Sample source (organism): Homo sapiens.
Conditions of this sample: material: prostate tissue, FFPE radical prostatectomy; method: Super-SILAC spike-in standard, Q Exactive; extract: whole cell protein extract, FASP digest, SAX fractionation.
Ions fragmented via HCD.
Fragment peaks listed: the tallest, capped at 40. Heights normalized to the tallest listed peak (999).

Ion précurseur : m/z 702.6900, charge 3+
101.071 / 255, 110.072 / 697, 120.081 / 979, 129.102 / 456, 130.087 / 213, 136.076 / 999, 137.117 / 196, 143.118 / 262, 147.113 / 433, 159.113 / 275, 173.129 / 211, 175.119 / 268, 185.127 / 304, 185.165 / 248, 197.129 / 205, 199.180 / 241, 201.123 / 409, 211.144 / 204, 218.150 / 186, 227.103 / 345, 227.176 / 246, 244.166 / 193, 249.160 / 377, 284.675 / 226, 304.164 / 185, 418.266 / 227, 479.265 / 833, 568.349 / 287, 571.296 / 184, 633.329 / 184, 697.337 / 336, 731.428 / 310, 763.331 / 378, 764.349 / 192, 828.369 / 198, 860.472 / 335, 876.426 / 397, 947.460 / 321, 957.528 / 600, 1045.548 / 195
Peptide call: SVFHYEIANSPEEAISLAK picked at isotope +1
Probability: 0.90
PTMs: none
Molecular formula: C95H145N23O31
Bond coverage: 8 of 18
Source protein: 14-3-3 protein sigma (SFN, P31947)
Position in protein: 177-195
Protein's organism: Homo sapiens
Observed mass: 2105.048 Da (M+1 peak)
Assigned peaks: 136.076 -> immonium Y | 120.081 -> immonium F | 479.265 -> y9++ | 110.072 -> immonium H | 957.528 -> y9+ | 129.102 -> y1-H2O+ | 147.113 -> y1+ | 201.123 -> y2-NH3+ | 876.426 -> b7+ | 227.103 -> internal PE | 860.472 -> y8+ | 947.460 -> b8+ | 731.428 -> y7+ | 185.127 -> internal IA | 159.113 -> a2+ | 418.266 -> y4+ | 130.087 -> y1-NH3+ | 218.150 -> y2+